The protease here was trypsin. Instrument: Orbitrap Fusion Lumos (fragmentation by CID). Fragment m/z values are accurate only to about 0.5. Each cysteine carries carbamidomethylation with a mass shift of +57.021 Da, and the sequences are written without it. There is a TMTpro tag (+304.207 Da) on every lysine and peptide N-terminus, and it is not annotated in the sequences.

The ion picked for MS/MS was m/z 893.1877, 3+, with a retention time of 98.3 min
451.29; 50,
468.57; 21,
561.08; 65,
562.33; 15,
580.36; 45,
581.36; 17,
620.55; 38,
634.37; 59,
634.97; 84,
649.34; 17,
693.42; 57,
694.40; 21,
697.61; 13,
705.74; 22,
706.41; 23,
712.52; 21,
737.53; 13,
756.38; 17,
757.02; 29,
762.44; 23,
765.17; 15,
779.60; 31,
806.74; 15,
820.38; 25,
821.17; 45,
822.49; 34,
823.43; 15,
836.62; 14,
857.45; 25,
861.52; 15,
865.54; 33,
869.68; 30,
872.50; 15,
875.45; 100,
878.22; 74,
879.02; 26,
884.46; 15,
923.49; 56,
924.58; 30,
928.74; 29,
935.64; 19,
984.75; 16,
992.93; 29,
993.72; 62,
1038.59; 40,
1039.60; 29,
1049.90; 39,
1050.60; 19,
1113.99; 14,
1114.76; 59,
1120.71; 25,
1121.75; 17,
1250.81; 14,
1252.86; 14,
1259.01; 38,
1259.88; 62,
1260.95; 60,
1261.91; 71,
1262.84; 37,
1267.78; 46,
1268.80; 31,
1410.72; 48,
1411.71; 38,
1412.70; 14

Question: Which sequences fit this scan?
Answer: KVVGQFPFQDTELEK, confident

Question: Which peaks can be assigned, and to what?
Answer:
  878.22 b10++
  561.08 b5++
  634.37 b6++
  693.42 y3+
  923.49 y5+
  451.29 y1+
  1410.72 y9+
  1267.78 b6+
  580.36 y2+
  1038.59 y6+
  1049.90 b13++
  1411.71 y9+ 13C
  822.49 y4+
  1268.80 b6+ 13C
  779.60 y10++
  924.58 y5+ 13C
  992.93 b12++
  928.74 b11++
  1039.60 y6+ 13C
  820.38 b9++
  1120.71 b5+
  705.74 y9++
  468.57 b3++
  694.40 y3+ 13C
  935.64 b3+
  581.36 y2+ 13C
  756.38 b8++
  1121.75 b5+ 13C
  823.43 y4+ 13C
  1113.99 b14++
  1250.81 b6-NH3+
  836.62 b2+
  737.53 b1+

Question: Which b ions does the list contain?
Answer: b1, b2, b3, b5, b6, b8, b9, b10, b11, b12, b13 and b14.

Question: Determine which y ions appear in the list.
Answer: y1, y2, y3, y4, y5, y6, y9 and y10.

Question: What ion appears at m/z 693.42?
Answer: At m/z 693.42 the ion is y3+, which denotes the last 3 residues (LEK), charge 1+.

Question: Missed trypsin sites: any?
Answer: n = 1; after K1.